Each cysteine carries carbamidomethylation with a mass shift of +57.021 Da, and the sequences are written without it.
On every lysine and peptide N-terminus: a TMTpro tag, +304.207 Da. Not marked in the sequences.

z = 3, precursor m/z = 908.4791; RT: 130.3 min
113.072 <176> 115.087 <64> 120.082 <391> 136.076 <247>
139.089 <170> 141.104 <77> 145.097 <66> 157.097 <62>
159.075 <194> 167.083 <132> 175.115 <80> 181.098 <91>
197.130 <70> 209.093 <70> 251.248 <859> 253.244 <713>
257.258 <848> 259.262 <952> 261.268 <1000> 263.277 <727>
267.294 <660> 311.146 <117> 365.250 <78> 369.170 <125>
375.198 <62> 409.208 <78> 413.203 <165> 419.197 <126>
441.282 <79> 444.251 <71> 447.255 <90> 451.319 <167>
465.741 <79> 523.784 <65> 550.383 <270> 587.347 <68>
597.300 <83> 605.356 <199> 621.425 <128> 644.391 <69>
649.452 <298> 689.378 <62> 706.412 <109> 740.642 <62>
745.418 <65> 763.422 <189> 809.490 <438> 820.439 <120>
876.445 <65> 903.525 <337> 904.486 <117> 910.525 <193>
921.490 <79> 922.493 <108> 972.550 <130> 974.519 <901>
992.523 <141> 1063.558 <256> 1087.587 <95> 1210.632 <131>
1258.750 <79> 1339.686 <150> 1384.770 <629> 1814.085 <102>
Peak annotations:
- 120.082: Imm-F
- 136.076: Imm-Y
- 413.203: internal PSLD
- 451.319: y1
- 550.383: y2
- 587.347: b3-H2O
- 605.356: b3
- 649.452: y3
- 689.378: b4-NH3
- 706.412: b4
- 745.418: b5-H2O
- 763.422: b5
- 809.490: y4
- 820.439: b6
- 904.486: b7-NH3
- 921.490: b7
- 972.550: y5
- 974.519: b8-H2O
- 992.523: b8
- 1063.558: b9
- 1087.587: y6
- 1210.632: b10
- 1339.686: b11
- 1384.770: y9
Best candidate: NSVTGGTAAFEPSLDYCVVK
Confidence: confident, 99%
Also possible: none found
Elemental formula: C108[13C]14H193N25[15N]4O38S | Monoisotopic mass: 2722.4133 Da | Mass error: +0.8 ppm | Cleavages seen: 15 of 19

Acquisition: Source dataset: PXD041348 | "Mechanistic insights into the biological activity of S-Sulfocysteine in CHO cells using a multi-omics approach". Species of origin: Cricetulus griseus. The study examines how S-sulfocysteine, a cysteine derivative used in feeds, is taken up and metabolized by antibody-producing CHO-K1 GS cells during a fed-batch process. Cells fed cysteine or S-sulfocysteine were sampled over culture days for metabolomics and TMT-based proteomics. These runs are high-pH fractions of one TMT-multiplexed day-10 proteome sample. The sample: run type: fraction series; strain: CHO-K1 GS; material: cells; extract: tryptic peptides, high pH reversed-phase fraction; fraction: fraction 3. Protease: trypsin. Recorded on timsTOF Pro.